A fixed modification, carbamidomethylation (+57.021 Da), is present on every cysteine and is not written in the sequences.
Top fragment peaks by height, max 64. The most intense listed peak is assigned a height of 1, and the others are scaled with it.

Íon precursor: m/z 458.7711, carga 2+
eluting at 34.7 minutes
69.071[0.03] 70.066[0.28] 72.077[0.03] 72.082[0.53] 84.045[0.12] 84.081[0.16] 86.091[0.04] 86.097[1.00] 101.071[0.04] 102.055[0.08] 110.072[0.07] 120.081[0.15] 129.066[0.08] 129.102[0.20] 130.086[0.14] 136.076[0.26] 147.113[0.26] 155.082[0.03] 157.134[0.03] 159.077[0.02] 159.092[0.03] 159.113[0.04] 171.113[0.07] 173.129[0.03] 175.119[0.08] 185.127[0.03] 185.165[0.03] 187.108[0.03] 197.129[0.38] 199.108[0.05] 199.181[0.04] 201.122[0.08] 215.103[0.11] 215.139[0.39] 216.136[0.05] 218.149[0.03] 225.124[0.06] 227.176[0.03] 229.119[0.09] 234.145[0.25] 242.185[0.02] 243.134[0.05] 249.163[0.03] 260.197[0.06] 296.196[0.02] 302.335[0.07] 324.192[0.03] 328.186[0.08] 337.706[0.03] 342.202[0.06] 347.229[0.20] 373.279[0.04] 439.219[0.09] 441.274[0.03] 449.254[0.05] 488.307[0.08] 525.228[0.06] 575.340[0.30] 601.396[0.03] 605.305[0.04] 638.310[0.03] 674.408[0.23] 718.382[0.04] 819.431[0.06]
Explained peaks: 86.097 immonium L/I, 72.082 immonium V, 215.139 a2+, 575.340 y5+, 147.113 y1+, 234.145 y2+, 674.408 y6+, 129.102 y1-H2O+, 347.229 y3+, 84.081 immonium K-NH3, 130.086 y1-NH3+, 84.045 immonium E-H2O, 215.103 internal VD, 439.219 b4-H2O+, 229.119 internal DI, 102.055 a1+, 201.122 internal LS, 328.186 internal IVD, 225.124 b2-H2O+, 342.202 b3+, 243.134 b2+, 216.136 y2-H2O+, 199.181 internal IL-CO, 337.706 y6++, 324.192 b3-H2O+, 187.108 internal VD-CO, 173.129 internal LS-CO, 227.176 internal IL, 441.274 internal IVDI
Interpretation: EIVDILSK
Confidence in the match: high
Alternatives: nothing close
Calculated mass: 915.5277 Da | Mass error: -0.1 ppm | Backbone bonds with an ion: 5 of 7 | Neutral mass: 915.528 Da | Order taken from the database: E1-I2, D4-I5

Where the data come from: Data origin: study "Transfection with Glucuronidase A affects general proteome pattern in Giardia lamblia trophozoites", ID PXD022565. The sample comes from Giardia duodenalis assemblage B. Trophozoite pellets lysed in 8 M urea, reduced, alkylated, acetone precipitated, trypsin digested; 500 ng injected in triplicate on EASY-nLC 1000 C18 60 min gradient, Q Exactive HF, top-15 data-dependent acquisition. Conditions of this sample: strain: WBC6; material: trophozoites; genotype: wild type (untransfected); medium: modified TYI-S-33. Proteins were subjected to digestion with trypsin. Acquired on Q Exactive HF with HCD.